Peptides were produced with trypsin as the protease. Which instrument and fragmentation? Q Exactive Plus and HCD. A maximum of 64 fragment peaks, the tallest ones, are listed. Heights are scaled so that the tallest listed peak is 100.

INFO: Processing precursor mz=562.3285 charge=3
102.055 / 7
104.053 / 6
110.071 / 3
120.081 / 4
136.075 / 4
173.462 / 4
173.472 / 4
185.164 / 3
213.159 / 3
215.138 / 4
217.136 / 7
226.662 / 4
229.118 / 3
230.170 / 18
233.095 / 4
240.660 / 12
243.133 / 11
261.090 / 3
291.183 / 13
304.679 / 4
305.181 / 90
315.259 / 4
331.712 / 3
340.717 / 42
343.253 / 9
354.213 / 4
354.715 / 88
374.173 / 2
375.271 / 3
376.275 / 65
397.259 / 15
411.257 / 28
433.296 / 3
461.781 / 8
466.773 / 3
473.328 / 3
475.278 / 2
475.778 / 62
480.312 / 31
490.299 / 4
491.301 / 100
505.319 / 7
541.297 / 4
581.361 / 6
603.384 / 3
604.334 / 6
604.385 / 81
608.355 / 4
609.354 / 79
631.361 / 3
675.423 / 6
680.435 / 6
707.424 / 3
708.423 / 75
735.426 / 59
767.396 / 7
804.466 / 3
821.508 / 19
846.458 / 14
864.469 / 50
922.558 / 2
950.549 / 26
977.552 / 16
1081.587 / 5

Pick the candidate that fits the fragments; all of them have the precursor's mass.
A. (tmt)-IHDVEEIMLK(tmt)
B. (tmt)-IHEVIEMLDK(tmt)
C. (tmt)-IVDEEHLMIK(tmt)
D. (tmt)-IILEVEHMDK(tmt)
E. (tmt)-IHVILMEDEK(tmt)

B

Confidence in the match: 99%
Peaks accounted for:
491.301,y_2
305.181,b_3++
354.715,b_4++
604.385,y_3
609.354,b_3
708.423,b_4
376.275,y_1
475.778,b_6++
735.426,y_4
864.469,y_5
480.312,b_2
411.257,b_5++
950.549,b_6
821.508,b_5
230.170,cleaved tag
977.552,y_6
846.458,y_5-H2O
240.660,b_2++
243.133,int(IE)
343.253,b_1
102.055,Imm-E
581.361,a_3
104.053,Imm-M
1081.587,b_7
215.138,int(IE-CO)
233.095,int(EM-CO)
541.297,b_7++
315.259,a_1
229.118,int(EV)
185.164,int(VI-CO)
261.090,int(EM)
466.773,b_6-H2O++
110.071,Imm-H
213.159,int(VI)
374.173,int(IEM)
922.558,a_6